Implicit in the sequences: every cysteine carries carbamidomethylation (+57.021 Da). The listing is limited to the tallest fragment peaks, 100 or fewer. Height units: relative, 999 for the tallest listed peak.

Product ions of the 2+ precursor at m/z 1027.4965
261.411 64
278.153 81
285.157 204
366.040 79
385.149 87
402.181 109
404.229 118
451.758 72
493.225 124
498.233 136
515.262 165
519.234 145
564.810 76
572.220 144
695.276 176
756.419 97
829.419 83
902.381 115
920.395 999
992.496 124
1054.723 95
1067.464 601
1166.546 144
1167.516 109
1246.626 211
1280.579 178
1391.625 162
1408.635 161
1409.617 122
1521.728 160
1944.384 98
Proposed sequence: IGNFTIQNVFPQSDGDSSK 99%
Formula: C89H136N24O32 | Calculated mass: 2052.9752 Da | Precursor error: +1.6 ppm | Organism: Mus musculus
Labelled peaks: 493.225 (y5), 695.276 (y7), 920.395 (y9), 1067.464 (y10), 1166.546 (y11), 1280.579 (y12), 1408.635 (y13), 1521.728 (y14), 285.157 (b3), 902.381 (y9-H2O), 1391.625 (y13-NH3), 515.262 (b5-H2O)

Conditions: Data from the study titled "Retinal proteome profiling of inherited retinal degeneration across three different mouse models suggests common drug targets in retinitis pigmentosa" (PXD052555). The material is from Mus musculus. The sample: material: retina; genotype: wild type; health: healthy; time: postnatal day 38; setting: dark rearing to postnatal day 28, then cyclic light rearing for 9 days; sex: male. Digestion of the proteins employed trypsin. Fragmentation: HCD; instrument: Q Exactive.